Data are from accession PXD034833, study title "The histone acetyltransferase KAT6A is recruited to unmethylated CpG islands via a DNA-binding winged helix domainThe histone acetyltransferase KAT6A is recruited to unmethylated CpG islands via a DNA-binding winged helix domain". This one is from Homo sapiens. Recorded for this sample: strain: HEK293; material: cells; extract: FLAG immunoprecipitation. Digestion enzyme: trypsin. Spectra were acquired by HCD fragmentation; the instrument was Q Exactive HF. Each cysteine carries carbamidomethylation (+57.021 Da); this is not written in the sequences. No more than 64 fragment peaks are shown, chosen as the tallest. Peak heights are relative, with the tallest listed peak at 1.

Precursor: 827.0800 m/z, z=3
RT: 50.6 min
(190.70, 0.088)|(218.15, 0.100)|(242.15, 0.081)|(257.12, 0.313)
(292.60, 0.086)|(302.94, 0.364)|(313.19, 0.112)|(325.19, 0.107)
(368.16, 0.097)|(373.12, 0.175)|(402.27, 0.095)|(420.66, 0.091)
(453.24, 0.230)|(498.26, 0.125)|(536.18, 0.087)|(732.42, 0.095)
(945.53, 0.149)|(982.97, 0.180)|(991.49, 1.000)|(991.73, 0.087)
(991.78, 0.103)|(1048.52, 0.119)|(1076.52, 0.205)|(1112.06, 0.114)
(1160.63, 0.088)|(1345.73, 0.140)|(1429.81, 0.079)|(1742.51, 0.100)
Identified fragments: 218.15 y2, 402.27 y4, 732.42 y7, 945.53 y10, 1345.73 y14, 991.49 y19(2+), 1076.52 y21(2+), 1112.06 y22(2+), 257.12 b3, 498.26 b6, 982.97 y19-NH3(2+), 368.16 b5-NH3, 242.15 internal AGL, 313.19 internal QAL, 536.18 internal PCDY
Call: AGQAGLPCDYTANSKGGVTTQALAK, 90%
Elemental formula: C104H171N31O37S; Precursor error: +0.4 ppm; Explained intensity: 63%; Cleavages seen: 8 of 24; Measured neutral mass: 2478.218 Da